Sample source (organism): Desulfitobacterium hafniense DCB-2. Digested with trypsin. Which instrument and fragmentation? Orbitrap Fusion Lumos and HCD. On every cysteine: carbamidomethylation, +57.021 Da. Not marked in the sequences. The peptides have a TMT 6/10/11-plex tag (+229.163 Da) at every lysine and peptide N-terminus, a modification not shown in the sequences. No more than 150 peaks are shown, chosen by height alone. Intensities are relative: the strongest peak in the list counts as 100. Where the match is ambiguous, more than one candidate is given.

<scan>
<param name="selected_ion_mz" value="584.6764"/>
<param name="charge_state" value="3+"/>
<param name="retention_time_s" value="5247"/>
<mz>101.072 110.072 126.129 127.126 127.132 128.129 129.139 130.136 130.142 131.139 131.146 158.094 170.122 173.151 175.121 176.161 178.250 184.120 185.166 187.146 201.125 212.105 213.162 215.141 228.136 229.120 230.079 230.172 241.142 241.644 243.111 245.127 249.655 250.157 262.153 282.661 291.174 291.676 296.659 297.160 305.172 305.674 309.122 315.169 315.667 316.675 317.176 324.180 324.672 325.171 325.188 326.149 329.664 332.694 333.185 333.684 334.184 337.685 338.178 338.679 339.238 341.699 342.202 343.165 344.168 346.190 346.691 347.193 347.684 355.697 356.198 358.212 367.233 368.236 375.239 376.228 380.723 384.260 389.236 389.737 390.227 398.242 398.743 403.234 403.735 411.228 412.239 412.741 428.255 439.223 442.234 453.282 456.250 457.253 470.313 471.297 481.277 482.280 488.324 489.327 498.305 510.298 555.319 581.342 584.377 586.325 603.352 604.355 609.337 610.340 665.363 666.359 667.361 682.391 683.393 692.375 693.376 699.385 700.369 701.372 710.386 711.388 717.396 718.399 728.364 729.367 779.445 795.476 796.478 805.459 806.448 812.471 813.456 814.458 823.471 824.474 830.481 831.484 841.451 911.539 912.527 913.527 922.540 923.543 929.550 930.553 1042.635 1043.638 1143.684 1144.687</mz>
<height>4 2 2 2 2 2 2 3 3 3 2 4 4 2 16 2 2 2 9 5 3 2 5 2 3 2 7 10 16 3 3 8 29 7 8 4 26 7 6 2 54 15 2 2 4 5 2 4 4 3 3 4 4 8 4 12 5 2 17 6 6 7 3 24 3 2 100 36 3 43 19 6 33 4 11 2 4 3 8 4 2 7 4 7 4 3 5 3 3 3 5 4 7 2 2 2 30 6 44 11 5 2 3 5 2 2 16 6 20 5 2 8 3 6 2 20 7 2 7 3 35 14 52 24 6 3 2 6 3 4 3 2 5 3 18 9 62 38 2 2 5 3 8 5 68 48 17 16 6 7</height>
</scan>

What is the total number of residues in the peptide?
The peptide is 13 residues long.

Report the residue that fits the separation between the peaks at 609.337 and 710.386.
The step is 101.049; threonine (T) has residue mass 101.048 and matches it.

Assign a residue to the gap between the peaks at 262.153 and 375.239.
Subtraction gives 113.086, which matches the residue mass of leucine or isoleucine (L/I) (113.084).

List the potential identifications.
HNQTIVLNDLLSR (confidence 99%)

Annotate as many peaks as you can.
101.072,Imm-Q
110.072,Imm-H
126.129,reporter
127.126,reporter
127.132,reporter
128.129,reporter
129.139,reporter
130.136,reporter
130.142,reporter
131.139,reporter
131.146,reporter
158.094,y_1-NH3
175.121,y_1
184.120,b_1(2+)
185.166,internal IV-CO
187.146,internal TI-CO
201.125,internal LS
213.162,internal IV
215.141,internal TI
228.136,internal LN
229.120,internal DL
230.079,internal ND
230.172,whole tag
241.142,b_2(2+)
241.644,b_2(2+) 13C
243.111,internal NQ
245.127,y_2-NH3
262.153,y_2
296.659,b_3-NH3(2+)
297.160,b_3-NH3(2+) 13C
305.172,b_3(2+)
305.674,b_3(2+) 13C
339.238,a_1
343.165,internal LND
344.168,internal LND 13C
346.691,b_4-H2O(2+)
347.193,b_4-H2O(2+) 13C
355.697,b_4(2+)
356.198,b_4(2+) 13C
358.212,y_3-NH3
367.233,b_1
368.236,b_1 13C
375.239,y_3
403.234,b_5-H2O(2+)
403.735,b_5-H2O(2+) 13C
412.239,b_5(2+)
412.741,b_5(2+) 13C
442.234,internal VLND
453.282,a_2
456.250,internal LNDL
457.253,internal LNDL 13C
470.313,y_4-H2O
471.297,y_4-NH3
481.277,b_2
482.280,b_2 13C
488.324,y_4
489.327,y_4 13C
581.342,a_3
586.325,y_5-NH3
603.352,y_5
604.355,y_5 13C
609.337,b_3
610.340,b_3 13C
682.391,a_4
683.393,a_4 13C
692.375,b_4-H2O
693.376,b_4-H2O 13C
699.385,y_6-H2O
700.369,y_6-NH3
701.372,y_6-NH3 13C
710.386,b_4
711.388,b_4 13C
717.396,y_6
718.399,y_6 13C
795.476,a_5
796.478,a_5 13C
805.459,b_5-H2O
806.448,b_5-NH3
812.471,y_7-H2O
813.456,y_7-NH3
814.458,y_7-NH3 13C
823.471,b_5
824.474,b_5 13C
830.481,y_7
831.484,y_7 13C
911.539,y_8-H2O
912.527,y_8-NH3
913.527,y_8-NH3 13C
922.540,b_6
923.543,b_6 13C
929.550,y_8
930.553,y_8 13C
1042.635,y_9
1043.638,y_9 13C
1143.684,y_10
1144.687,y_10 13C